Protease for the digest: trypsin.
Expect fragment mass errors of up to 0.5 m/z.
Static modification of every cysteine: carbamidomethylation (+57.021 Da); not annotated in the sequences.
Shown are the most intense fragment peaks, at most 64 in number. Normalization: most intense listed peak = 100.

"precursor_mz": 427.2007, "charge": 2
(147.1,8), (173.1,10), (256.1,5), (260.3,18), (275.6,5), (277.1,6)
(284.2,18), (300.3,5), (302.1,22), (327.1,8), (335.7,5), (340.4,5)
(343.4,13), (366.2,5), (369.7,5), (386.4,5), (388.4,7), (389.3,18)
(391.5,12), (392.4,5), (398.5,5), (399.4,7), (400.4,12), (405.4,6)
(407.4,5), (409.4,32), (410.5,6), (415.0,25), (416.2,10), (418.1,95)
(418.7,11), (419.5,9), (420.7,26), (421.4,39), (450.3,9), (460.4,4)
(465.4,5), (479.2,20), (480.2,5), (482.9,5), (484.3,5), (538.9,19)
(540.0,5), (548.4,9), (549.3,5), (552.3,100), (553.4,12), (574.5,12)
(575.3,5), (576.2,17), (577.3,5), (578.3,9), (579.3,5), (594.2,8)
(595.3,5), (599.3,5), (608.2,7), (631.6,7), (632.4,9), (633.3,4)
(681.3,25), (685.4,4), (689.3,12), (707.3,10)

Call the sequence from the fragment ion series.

The uncharged mass of the precursor at m/z 427.2007 (2+) is 852.387 Da.

y series, reading in from the C-terminus, initial value water plus a proton (19.018):
y1 147.1: +128.1 = K/Q
y2 260.3: +113.2 = L/I
y3 389.3: +129.0 = E
y4 552.3: +163.0 = Y
y5 681.3: +129.0 = E
Taking the last y ion from MH+ leaves 172.1 = tentatively A + T, or D + G, order unknown

b series | from N-terminus | start H+ (1.007):
b2 173.1: +172.1 = tentatively A + T, or D + G, order unknown
b3 302.1: +129.0 = E
b5 594.2: +292.1 = tentatively E + Y, order unknown
b6 707.3: +113.1 = L/I
Mass difference, last b ion to MH+ minus H2O: 128.1 = K/Q

These singly charged ions give only part of the sequence: [172.1 Da]EYEL(K/Q). Leu and Ile weigh the same, so both are written L.

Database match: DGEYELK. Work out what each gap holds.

Gap 172.1 -> DG (172.048)
The whole peptide comes to 852.387 Da, against 852.387 measured.

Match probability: 99%
Ions assigned:
y1: 147.1
y2: 260.3
y3: 389.3
y4: 552.3
y5: 681.3
y6++: 369.7
b2: 173.1
b3: 302.1
b5: 594.2
b6: 707.3
b3-H2O: 284.2
b5-H2O: 576.2
b6-H2O: 689.3
precursor-H2O++: 418.1
y4 isotope: 553.4
b5-H2O isotope: 577.3